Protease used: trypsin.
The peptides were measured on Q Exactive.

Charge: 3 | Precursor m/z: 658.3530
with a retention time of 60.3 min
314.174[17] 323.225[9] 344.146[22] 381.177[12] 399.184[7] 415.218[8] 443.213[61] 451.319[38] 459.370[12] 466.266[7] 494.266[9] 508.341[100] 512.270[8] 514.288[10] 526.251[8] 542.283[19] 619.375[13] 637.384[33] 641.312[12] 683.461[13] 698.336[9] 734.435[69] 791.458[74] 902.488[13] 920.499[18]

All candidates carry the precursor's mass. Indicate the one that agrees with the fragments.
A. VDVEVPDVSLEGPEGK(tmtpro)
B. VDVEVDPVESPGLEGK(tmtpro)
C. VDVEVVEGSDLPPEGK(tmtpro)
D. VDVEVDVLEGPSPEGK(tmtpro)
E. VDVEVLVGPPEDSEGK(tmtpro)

A: VDVEVPDVSLEGPEGK(tmtpro). Number of matched b and y ions: 9 for A, 6 for B, 7 for C, 7 for D and 6 for E.

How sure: confident, 99%
Labelled peaks:
  314.174 b3
  344.146 internal DVE
  399.184 internal PDVS
  415.218 a4
  443.213 b4
  451.319 y1
  508.341 y2
  512.270 internal PDVSL
  514.288 a5
  542.283 b5
  619.375 y3-H2O
  637.384 y3
  641.312 internal PDVSLE
  734.435 y4
  791.458 y5
  902.488 y6-H2O
  920.499 y6